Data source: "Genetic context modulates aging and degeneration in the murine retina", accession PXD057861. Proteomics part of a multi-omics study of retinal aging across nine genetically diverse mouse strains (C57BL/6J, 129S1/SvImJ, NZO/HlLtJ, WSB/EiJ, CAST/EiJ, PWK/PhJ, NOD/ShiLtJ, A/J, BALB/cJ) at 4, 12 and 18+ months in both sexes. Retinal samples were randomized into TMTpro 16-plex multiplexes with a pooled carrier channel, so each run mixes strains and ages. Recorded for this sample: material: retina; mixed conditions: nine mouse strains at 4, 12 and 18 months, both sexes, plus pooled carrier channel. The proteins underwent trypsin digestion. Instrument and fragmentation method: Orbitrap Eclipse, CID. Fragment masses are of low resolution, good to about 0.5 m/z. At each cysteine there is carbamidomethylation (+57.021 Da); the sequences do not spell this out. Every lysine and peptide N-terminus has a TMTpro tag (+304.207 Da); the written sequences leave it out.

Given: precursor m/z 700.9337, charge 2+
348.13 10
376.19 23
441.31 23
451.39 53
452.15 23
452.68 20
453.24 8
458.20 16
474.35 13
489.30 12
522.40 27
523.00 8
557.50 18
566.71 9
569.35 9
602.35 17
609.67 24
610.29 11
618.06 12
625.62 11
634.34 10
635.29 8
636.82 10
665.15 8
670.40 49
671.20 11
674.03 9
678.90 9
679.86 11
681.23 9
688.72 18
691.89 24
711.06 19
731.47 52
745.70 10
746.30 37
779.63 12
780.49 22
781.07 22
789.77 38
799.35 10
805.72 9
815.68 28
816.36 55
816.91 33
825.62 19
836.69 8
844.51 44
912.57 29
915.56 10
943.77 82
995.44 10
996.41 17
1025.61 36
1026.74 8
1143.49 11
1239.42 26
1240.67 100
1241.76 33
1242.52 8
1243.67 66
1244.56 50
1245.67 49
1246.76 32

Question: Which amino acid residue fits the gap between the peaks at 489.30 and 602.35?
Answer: The gap comes to 113.05. The residue that fits is leucine or isoleucine (L/I), residue mass 113.08.

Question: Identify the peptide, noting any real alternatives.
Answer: ALLELVPWR (near certain)

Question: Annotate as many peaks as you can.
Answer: 376.19 is b1, 458.20 is y3, 489.30 is b2, 602.35 is b3, 670.40 is y5, 691.89 is parent-H2O++, 731.47 is b4, 799.35 is y6, 844.51 is b5, 912.57 is y7, 1025.61 is y8, 1026.74 is y8 M+1

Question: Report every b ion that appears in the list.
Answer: b1, b2, b3, b4 and b5.

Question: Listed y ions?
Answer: y3, y5, y6, y7 and y8.

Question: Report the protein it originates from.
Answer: Microtubule-actin cross-linking factor 1, isoforms 6/7 (Macf1, Q69ZZ9), residues 1550 to 1558; number of other genes with the same peptide: 1.

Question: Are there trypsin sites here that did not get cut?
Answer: Missed cleavages: none.